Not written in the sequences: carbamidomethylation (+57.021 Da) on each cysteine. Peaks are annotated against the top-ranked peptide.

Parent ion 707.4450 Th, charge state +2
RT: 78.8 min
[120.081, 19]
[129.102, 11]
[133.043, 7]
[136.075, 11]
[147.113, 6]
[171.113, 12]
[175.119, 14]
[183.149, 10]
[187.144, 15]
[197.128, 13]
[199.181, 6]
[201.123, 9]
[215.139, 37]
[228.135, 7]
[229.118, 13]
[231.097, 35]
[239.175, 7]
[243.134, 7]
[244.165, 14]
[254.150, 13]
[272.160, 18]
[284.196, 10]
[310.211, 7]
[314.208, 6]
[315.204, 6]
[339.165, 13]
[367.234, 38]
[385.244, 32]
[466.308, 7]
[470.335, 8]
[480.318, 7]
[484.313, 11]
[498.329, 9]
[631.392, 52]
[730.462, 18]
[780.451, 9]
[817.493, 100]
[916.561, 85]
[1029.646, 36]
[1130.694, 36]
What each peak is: y1 +R = 175.119, y5 = 631.392, y6 +V = 730.462, y7 +S = 817.493, y8 +V = 916.561, y9 +L = 1029.646, y10 +T = 1130.694, b2 +IG = 171.113, b3 +I = 284.196, b4 +T = 385.244, b5 +L = 498.329, b4-H2O = 367.234, b5-H2O = 480.318, a5 = 470.335, int(IT-CO) = 187.144, int(VP) = 197.128, int(IT) = 215.139, int(GIT-H2O) = 254.150, int(GIT) = 272.160, int(TLV) = 314.208, immonium F = 120.081
Peptide call: IGITLVSVPFIVR, 99%
Elemental formula: C68H116N16O16
Theoretical neutral mass: 1412.8755 Da
Precursor error: -0.1 ppm
Bond coverage: 8 of 12
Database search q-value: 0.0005
Protein: DUF1279 domain-containing protein (PSYICH_LOCUS3453, A0A9P0CKF9)
Taxon: Psylliodes chrysocephalus
Order not fixed by the main ion series: I1-G2, P9-V12

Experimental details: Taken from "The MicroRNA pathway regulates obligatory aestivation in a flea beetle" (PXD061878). The sample material stems from Psylliodes chrysocephalus. Experimental condition: material: whole body, adult females (pool of 4). The enzyme used for digestion was trypsin. Spectra were recorded on Q Exactive using HCD fragmentation.